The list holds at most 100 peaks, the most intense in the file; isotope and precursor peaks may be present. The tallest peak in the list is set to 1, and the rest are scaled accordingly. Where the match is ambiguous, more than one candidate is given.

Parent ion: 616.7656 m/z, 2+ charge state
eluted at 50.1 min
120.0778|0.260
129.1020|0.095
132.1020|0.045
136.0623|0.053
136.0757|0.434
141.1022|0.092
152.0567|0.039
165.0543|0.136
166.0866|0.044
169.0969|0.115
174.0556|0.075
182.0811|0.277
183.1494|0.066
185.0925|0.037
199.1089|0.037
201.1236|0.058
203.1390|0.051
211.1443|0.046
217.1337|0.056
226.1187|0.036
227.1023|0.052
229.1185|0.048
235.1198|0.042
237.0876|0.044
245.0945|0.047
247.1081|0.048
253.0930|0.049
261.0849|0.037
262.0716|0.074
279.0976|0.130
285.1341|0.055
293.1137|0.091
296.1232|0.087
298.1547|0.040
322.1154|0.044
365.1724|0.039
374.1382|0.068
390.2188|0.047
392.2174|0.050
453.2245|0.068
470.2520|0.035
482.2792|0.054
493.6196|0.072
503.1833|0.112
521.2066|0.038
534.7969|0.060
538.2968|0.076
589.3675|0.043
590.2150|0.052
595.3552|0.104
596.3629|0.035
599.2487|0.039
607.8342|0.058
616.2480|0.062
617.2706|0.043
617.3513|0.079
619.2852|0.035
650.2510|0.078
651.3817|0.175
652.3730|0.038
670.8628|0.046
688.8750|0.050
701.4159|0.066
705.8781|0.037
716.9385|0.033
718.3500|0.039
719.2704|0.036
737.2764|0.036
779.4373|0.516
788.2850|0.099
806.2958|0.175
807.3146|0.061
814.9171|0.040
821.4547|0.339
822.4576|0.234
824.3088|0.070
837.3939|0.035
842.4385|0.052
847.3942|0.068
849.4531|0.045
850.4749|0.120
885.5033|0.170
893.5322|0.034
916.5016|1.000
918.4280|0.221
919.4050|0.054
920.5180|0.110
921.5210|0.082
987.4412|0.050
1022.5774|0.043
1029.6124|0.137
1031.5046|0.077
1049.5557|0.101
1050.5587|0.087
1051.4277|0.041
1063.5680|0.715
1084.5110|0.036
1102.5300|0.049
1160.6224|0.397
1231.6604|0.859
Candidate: FPM[+15.9949]EESSINY
Estimated confidence: secure, 99%
Formula: C54H77N11O20S; Mass error: +8.1 ppm; Explained intensity: 16%; Order taken from the database: F1-E4
Ions assigned: Y immonium = 136.0757, y1 = 182.0811, F immonium = 120.0778, b7-H2O = 806.2958, y2-NH3 = 279.0976, y2 = 296.1232, b5 = 650.2510, b7 = 824.3088, a2 = 217.1337, b9-CH4SO = 987.4412, b9 = 1051.4277, b4 = 521.2066, b6 = 737.2764, b6-H2O = 719.2704
Likely also present: APFHQLRISY (2+, m/z 616.33): b2 = 169.0969, b4 = 453.2245, y4 = 538.2968, y5 = 651.3817, y6 = 779.4373, y7 = 916.5016, y8 = 1063.5680, y9 = 1160.6224

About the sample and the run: Source organism: Homo sapiens. Conditions of this sample: strain: C1R.B*35:01; material: B-lymphoblastoid cells; genotype: transfected with HLA-B*35:01; treatment: uninfected; extract: HLA class I peptides immunopurified with W6/32 antibody; fraction: pool 1. The peptides were not produced by a protease digestion step. Instrument used: Q Exactive.